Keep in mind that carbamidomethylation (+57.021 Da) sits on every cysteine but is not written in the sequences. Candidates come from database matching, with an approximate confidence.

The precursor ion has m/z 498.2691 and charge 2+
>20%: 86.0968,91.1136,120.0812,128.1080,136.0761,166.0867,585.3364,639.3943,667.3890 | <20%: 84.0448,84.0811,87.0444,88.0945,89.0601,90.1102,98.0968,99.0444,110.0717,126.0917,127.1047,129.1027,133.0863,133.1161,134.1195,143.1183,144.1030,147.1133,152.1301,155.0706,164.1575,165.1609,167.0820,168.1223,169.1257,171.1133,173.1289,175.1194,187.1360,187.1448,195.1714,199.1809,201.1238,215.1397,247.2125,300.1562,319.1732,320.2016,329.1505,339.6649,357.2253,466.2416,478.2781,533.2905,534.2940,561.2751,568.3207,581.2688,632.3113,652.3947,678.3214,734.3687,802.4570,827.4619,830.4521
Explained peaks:
ion	m/z
y1 +F	166.0867
y2 +Y	329.1505
b2 +TV	201.1238
b3 +R	357.2253
b5 +PN	568.3207
b6 +V	667.3890
b7 +Y	830.4521
a2	173.1289
a6	639.3943
a7	802.4570
imm F	120.0812
imm Y	136.0761
ID: TVRPNVYF
Match probability: 0.95
Modified residues: none
Formula: C47H70N12O12
Calculated mass: 994.5236 Da
Share of listed intensity explained: 41%
Cleavages seen: 5 of 7
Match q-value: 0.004
Observed mass: 994.524 Da
Peptide ends: one end was not made by the enzyme
Order not shown by the fragments: T1-V2, P4-N5

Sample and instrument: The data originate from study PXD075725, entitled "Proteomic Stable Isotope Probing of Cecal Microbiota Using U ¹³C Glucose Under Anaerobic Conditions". The sample: organism: mouse cecal microbiota; treatment: 100% U-13C glucose labelling; medium: deoxygenated M9 medium with 0.3 g/L sodium thioglycolate; setting: anaerobic incubation. The digesting enzyme was trypsin. Spectra were acquired by HCD fragmentation; the instrument was Orbitrap Fusion Lumos.